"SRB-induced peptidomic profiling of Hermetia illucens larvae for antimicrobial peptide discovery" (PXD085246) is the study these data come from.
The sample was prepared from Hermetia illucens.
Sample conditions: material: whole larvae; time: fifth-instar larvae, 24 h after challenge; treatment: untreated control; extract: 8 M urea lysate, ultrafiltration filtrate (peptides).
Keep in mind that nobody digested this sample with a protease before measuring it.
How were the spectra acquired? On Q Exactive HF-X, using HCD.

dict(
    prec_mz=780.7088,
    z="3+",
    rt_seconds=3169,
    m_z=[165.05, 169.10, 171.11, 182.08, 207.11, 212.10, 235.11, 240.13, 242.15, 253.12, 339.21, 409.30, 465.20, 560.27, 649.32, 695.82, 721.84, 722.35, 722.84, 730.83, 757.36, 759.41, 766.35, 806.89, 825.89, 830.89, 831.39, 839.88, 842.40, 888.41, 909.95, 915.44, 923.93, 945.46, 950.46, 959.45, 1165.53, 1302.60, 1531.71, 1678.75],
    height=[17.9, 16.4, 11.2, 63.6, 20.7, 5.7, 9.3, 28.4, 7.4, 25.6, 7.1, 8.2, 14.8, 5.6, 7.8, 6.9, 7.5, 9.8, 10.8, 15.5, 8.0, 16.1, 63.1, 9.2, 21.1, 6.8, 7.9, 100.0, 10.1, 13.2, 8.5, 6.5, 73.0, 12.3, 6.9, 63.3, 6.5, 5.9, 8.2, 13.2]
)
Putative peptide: YASSYNAHSIAHSAAFPAAVAAY
Match confidence: 99%
Molecular formula: C107H150N28O32
Monoisotopic mass: 2339.0971 Da
Error: +3.2 ppm
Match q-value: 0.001
Interpreted peaks: internal-PA at 169.10, internal-AV at 171.11, y1 at 182.08, a2 at 207.11, b2 at 235.11, internal-PAA at 240.13, internal-AAV at 242.15, y2 at 253.12, internal-PAAV at 339.21, b14-H2O(2+) at 721.84, b14(2+) at 730.83, b15-H2O(2+) at 757.36, b15(2+) at 766.35, b16-H2O(2+) at 830.89, b16-H2O(2+) 13C at 831.39, b16(2+) at 839.88, b17(2+) at 888.41, b18(2+) at 923.93, b19-H2O(2+) at 950.46, b19(2+) at 959.45, b11 at 1165.53, b12 at 1302.60, b15 at 1531.71, b16 at 1678.75